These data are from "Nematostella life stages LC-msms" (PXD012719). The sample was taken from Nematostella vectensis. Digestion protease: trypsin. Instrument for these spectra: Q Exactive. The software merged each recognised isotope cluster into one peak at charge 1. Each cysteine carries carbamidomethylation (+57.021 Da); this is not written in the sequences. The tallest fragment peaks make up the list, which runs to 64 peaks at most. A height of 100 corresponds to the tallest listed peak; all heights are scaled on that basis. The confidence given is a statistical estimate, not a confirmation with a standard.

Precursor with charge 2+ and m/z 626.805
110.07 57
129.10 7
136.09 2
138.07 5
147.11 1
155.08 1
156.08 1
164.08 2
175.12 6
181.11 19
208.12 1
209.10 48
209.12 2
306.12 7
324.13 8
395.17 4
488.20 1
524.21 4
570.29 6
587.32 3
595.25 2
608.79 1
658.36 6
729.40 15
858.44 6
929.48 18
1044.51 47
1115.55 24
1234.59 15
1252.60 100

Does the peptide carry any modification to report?
No reportable modification.

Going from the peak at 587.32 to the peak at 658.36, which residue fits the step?
With a residue mass of 71.04, alanine (A) matches the gap of 71.04.

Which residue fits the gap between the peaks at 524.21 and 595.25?
With a residue mass of 71.04, alanine (A) matches the gap of 71.04.

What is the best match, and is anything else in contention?
HADAEAAQNAVR
Probability correct: 0.99

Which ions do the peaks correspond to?
y1: 175.12
y5: 587.32
y6: 658.36
y7: 729.40
y8: 858.44
y9: 929.48
y10: 1044.51
y11: 1115.55
b2: 209.10
b3: 324.13
b4: 395.17
b5: 524.21
b6: 595.25
b3-18: 306.12
a2: 181.11
precursor: 1252.60
immonium H: 110.07

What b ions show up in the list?
b2, b3, b4, b5 and b6.

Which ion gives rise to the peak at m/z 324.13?
For m/z 324.13, the assignment is b3: the first 3 residues (HAD), charge 1+.